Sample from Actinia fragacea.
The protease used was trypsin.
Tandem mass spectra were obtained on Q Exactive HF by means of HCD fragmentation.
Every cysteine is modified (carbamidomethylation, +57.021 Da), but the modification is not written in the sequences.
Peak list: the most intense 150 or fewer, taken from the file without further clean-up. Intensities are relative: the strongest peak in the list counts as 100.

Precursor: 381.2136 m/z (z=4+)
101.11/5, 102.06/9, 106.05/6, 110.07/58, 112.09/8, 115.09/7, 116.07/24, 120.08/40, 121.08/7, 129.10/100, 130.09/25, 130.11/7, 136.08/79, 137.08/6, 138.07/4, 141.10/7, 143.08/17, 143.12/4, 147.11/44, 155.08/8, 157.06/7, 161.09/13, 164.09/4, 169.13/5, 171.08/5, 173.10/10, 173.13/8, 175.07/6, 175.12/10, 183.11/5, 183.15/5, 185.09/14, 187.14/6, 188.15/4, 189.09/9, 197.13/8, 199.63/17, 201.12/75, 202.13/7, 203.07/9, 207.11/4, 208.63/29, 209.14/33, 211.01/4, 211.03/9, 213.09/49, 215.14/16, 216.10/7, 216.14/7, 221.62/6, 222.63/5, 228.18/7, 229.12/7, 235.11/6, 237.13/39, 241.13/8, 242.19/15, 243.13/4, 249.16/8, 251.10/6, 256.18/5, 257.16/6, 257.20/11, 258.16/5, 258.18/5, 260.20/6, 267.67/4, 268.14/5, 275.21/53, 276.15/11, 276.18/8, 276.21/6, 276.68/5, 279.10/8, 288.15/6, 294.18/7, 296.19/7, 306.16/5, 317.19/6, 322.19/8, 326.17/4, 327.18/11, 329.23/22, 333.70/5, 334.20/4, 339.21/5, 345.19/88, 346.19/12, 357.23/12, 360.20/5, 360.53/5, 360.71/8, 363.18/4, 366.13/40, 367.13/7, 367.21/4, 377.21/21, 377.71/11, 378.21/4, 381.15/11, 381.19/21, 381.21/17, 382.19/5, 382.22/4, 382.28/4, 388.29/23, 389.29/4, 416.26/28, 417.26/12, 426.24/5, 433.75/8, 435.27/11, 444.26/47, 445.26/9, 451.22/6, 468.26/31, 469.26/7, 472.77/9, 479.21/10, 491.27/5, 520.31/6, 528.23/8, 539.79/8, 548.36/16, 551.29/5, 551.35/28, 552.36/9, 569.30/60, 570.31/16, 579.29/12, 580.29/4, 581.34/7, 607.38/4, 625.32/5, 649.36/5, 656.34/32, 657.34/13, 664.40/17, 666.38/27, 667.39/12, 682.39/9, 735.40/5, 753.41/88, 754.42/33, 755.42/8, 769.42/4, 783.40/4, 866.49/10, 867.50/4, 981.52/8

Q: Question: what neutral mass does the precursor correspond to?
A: The value is 1520.825 Da, the product of (m/z − 1.00728) and 4.

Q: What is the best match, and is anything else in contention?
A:
#1 STRVPDISDYIKK: 0.99

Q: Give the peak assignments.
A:
mz,ion
101.11,immonium K
112.09,immonium R-NH3
129.10,y1-H2O
130.09,y1-NH3
130.11,y1-H2O M+1
136.08,immonium Y
137.08,immonium Y M+1
147.11,y1
161.09,a2
164.09,b3-H2O²⁺
171.08,b2-H2O
173.10,b3²⁺
189.09,b2
222.63,b4²⁺
257.20,y2-H2O
258.18,y2-NH3
267.67,y4-NH3²⁺
275.21,y2
276.18,y4²⁺
276.21,y2 M+1
276.68,y4²⁺ M+1
317.19,a3
326.17,PDI internal
327.18,b3-H2O
333.70,y5²⁺
334.20,y5²⁺ M+1
339.21,TRV-H2O internal
345.19,b3
346.19,b3 M+1
357.23,TRV internal
360.20,y9³⁺
360.53,y9³⁺ M+1
366.13,SDY internal
367.13,SDY internal M+1
377.21,y6²⁺
377.71,y6²⁺ M+1
378.21,y6²⁺ M+2
381.21,precursor⁴⁺
388.29,y3
389.29,y3 M+1
416.26,a4
426.24,b4-H2O
433.75,y7²⁺
444.26,b4
445.26,b4 M+1
468.26,RVPD internal
469.26,RVPD internal M+1
479.21,ISDY internal
491.27,y8²⁺
528.23,PDISD internal
539.79,y9²⁺
551.35,y4
552.36,y4 M+1
649.36,y5-NH3
656.34,b6
657.34,b6 M+1
666.38,y5
667.39,y5 M+1
735.40,y6-H2O
753.41,y6
754.42,y6 M+1
755.42,y6 M+2
769.42,b7
866.49,y7
867.50,y7 M+1
981.52,y8

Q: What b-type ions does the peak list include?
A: b2, b3, b4, b6 and b7.

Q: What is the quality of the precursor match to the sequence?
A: The computed m/z is 381.2122; the error is therefore +3.6 ppm.